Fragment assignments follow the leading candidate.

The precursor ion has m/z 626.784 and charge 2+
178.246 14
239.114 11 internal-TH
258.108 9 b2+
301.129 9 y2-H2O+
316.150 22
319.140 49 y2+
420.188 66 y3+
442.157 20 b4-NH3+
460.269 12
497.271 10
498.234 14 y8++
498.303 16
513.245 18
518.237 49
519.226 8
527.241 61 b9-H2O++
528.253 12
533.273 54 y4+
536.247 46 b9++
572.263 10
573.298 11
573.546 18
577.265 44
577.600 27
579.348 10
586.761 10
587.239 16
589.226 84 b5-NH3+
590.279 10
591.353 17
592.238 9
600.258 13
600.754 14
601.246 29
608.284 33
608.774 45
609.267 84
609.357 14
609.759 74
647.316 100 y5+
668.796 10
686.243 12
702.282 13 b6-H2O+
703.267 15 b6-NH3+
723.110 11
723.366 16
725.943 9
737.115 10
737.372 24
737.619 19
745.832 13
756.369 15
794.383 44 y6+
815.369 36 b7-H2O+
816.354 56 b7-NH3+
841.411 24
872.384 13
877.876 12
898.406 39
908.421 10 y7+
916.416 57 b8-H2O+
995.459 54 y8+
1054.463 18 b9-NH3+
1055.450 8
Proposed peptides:
1. QESNFNLTHY	99%
Chemical formula: C55H77N15O19
Intensity explained: 48%
Cleavages seen: 8 of 9
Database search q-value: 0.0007
Source protein: Mitogen-activated protein kinase kinase kinase 1 (MAP3K1, Q13233)
Position in protein: 535-544
Taxon: Homo sapiens
Order not shown by the fragments: Q1-E2

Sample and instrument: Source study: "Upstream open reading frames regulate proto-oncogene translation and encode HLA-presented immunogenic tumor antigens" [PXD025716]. Sample organism: Homo sapiens. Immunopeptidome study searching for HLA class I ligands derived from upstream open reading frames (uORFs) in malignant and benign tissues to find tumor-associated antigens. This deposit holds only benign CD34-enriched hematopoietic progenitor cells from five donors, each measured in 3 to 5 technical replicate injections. A protease was not used on the sample before the peptides were measured. Ions fragmented via CID.